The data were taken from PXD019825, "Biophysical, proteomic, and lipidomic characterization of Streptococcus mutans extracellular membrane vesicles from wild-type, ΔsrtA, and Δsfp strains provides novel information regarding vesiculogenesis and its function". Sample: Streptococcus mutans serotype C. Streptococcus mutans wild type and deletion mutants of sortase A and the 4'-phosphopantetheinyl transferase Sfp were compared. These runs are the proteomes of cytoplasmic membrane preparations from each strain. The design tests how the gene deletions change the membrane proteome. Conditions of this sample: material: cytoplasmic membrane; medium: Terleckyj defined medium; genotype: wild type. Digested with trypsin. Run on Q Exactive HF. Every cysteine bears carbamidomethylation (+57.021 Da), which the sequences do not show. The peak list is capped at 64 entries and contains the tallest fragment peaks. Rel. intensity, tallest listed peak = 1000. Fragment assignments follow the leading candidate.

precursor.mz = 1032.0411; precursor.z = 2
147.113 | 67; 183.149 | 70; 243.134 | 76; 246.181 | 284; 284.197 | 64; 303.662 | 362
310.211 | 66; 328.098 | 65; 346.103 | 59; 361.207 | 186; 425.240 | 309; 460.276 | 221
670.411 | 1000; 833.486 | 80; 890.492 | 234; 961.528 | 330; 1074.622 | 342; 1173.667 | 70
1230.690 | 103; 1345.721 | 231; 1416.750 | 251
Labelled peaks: [(147.11, "y1"), (246.18, "y2"), (361.21, "y3"), (460.28, "y4"), (670.41, "y6"), (833.49, "y7"), (890.49, "y8"), (961.53, "y9"), (1074.62, "y10"), (1173.67, "y11"), (1230.69, "y12"), (284.20, "b3"), (243.13, "internal IE"), (310.21, "internal PIV"), (425.24, "internal PIVD")]
Candidates, best first: {"GLIESM(ox)ANGVLAGYPIVDVK selected as M+1": "fairly high"}
Monoisotopic mass: 2061.0816 Da; Intensity explained: 77%; Cleavages seen: 12 of 19; Order not shown by the fragments: G1-I3, E4-N8, P15-I16